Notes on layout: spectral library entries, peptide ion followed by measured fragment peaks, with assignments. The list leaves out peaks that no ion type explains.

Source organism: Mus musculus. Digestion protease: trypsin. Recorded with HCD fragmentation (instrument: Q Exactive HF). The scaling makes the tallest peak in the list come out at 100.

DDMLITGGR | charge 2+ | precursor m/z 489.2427
{141.0660, 7} int(TG-18)
{158.0925, 31} y1-17
{159.0764, 6} int(TG)
{175.1191, 50} y1
{187.1443, 6} int(IT-28)
{197.1285, 7} int(IT-18)
{203.0666, 14} a2
{215.1140, 7} y2-17
{215.1393, 6} int(IT)
{216.0979, 7} int(TGG)
{231.0614, 37} b2
{272.1352, 17} y3-17
{289.1612, 16} y3
{344.0911, 8} b3-18
{362.1013, 25} b3
{373.1831, 13} y4-17
{390.2097, 75} y4
{485.2823, 6} y5-18
{503.2941, 100} y5
{616.3784, 48} y6
{747.4187, 17} y7
Est. probability: 99%

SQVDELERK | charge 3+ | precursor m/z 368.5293
{129.1025, 100} y1-18
{130.0865, 29} y1-17
{147.1130, 35} y1
{188.1031, 3} a2
{198.0874, 4} b2-18
{199.0717, 5} b2-17
{216.0981, 29} b2
{432.2556, 6} y3
{789.4117, 3} y6
Est. probability: 90%

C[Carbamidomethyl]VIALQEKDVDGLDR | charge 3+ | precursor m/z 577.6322
{133.0432, 16} a1
{157.1337, 15} int(IA-28)
{158.0928, 6} y1-17
{175.1192, 33} y1
{185.1287, 17} int(IA)
{185.1649, 7} int(VI-28)
{213.1598, 4} int(VI)
{230.1137, 4} int(QE-28)
{232.1116, 100} a2
{240.0977, 4} int(QE-18)
{242.1500, 10} int(LQ)
{258.1086, 5} int(QE)
{260.1066, 23} b2
{273.1192, 6} y2-17
{298.2122, 4} int(IAL)
{373.1900, 5} b3
{460.2518, 48} y4
{575.2767, 12} y5
{644.3295, 4} y11^2
{674.3477, 16} y6
{679.8491, 4} y12^2
{680.3510, 5} y12^2 iso1
{789.3746, 21} y7
{917.4697, 15} y8
{1028.4998, 4} y9-18
{1046.5134, 13} y9
{1174.5665, 4} y10
{1175.5728, 5} y10 iso1
Est. probability: 99%